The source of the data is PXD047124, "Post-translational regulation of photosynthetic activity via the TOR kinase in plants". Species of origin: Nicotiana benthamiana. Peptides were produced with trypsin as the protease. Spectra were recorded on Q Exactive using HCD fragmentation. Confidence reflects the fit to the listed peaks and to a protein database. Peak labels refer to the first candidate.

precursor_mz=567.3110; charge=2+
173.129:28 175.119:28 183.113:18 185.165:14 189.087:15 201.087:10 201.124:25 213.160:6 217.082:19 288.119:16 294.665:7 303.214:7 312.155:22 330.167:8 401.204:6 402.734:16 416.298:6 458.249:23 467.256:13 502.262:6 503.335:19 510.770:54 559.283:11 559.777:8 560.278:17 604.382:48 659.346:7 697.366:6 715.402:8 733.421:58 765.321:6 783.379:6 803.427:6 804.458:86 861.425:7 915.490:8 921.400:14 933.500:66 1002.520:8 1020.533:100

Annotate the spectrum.
y1: 175.119
y2: 303.214
y3: 416.298
y4: 503.335
y5: 604.382
y6: 733.421
y7: 804.458
y7++: 402.734
y8: 933.500
y8++: 467.256
y9: 1020.533
y9++: 510.770
b2: 201.124
b3: 330.167
b4: 401.204
y8-H2O: 915.490
y8-H2O++: 458.249
y9-H2O: 1002.520
y9-NH3++: 502.262
b2-H2O: 183.113
b3-H2O: 312.155
a2: 173.129
int. TS: 189.087
int. EA: 201.087
int. SE: 217.082
int. SEA: 288.119

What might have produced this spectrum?
ISEAETSIKR, probability 0.99

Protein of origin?
Plastidic glucose transporter 4 (LOC104240149, A0A1U7Y1X0, Nicotiana sylvestris), residues 298 to 307; the same sequence is also encoded elsewhere (other genes: 3).